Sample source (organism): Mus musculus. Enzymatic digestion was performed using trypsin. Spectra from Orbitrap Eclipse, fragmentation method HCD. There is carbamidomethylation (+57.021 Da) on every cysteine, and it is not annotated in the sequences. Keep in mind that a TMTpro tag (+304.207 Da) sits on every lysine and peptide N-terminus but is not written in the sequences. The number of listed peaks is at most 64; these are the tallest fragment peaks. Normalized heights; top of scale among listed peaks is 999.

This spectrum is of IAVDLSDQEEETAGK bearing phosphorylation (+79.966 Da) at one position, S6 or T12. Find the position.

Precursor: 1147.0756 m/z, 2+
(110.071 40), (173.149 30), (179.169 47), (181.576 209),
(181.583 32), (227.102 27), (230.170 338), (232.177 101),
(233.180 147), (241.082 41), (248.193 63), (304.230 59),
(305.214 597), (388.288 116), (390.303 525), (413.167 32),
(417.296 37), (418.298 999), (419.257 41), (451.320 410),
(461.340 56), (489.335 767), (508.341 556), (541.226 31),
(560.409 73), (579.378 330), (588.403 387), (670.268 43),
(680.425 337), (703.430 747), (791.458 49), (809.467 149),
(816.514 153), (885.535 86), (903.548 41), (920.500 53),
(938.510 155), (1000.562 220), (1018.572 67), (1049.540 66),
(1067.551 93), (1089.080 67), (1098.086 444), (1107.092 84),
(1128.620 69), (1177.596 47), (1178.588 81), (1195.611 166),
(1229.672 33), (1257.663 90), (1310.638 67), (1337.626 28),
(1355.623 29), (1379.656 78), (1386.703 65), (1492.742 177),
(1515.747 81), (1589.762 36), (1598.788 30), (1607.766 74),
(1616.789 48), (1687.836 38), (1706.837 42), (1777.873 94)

IAVDLS[Phospho]DQEEETAGK, modified at S6. Ion evidence (y4 at 680.425, y6 at 938.510 and y8 at 1195.611) fits S6, not T12.

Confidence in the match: 0.99
Marked peaks:
m/z 305.214: cleaved tag
m/z 390.303: a1
m/z 418.298: b1
m/z 451.320: y1
m/z 461.340: a2
m/z 489.335: b2
m/z 508.341: y2
m/z 560.409: a3
m/z 579.378: y3
m/z 588.403: b3
m/z 680.425: y4
m/z 703.430: b4
m/z 791.458: y5-18
m/z 809.467: y5
m/z 816.514: b5
m/z 885.535: b6-98
m/z 920.500: y6-18
m/z 938.510: y6
m/z 1000.562: b7-98
m/z 1049.540: y7-18
m/z 1067.551: y7
m/z 1098.086: precursor-98^2
m/z 1128.620: b8-98
m/z 1177.596: y8-18
m/z 1178.588: y8-17
m/z 1195.611: y8
m/z 1257.663: b9-98
m/z 1310.638: y9
m/z 1337.626: b9-18
m/z 1379.656: y10-98
m/z 1386.703: b10-98
m/z 1492.742: y11-98
m/z 1515.747: b11-98
m/z 1607.766: y12-98
m/z 1616.789: b12-98
m/z 1687.836: b13-98
m/z 1706.837: y13-98
m/z 1777.873: y14-98